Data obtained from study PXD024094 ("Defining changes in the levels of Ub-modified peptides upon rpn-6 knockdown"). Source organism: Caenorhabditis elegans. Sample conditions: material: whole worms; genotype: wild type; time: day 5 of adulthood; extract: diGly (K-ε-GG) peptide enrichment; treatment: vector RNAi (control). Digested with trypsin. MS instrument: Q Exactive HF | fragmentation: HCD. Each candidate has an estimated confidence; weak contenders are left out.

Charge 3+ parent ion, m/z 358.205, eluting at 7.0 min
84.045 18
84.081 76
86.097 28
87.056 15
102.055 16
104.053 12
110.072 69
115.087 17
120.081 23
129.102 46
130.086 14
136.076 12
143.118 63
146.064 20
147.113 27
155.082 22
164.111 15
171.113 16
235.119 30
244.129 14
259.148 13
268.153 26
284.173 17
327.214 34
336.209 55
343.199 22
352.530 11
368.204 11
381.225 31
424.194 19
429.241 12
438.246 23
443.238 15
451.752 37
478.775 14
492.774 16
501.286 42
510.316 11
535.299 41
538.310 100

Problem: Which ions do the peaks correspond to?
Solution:
| m/z | ion |
|---|---|
| 147.113 | y1+ +K |
| 284.173 | y2+ +H |
| 381.225 | y3+ +P |
| 438.246 | y4+ +G |
| 535.299 | y5+ +P |
| 268.153 | y5++ |
| 451.752 | y8++ +RPN |
| 501.286 | y9++ +V |
| 171.113 | b2+ +AV |
| 327.214 | b3+ +R |
| 164.111 | b3++ |
| 538.310 | b5+ +PN |
| 129.102 | y1-H2O+ |
| 130.086 | y1-NH3+ |
| 443.238 | y8-NH3++ |
| 492.774 | y9-NH3++ |
| 143.118 | a2+ |
| 510.316 | a5+ |
| 352.530 | p-NH3+++ |
| 155.082 | internal-PG |
| 235.119 | internal-PH |
| 368.204 | internal-RPN |
| 84.081 | Imm-K-NH3 |
| 87.056 | Imm-N |
| 110.072 | Imm-H |

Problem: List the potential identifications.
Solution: AVRPNPGPHK (near certain, 99%)

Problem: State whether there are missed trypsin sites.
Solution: Missed sites: 0.

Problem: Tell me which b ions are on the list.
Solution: b2, b3 and b5.

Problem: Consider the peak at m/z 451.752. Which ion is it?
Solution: The m/z 451.752 peak is y8++, meaning the last 8 residues (RPNPGPHK), charge 2+.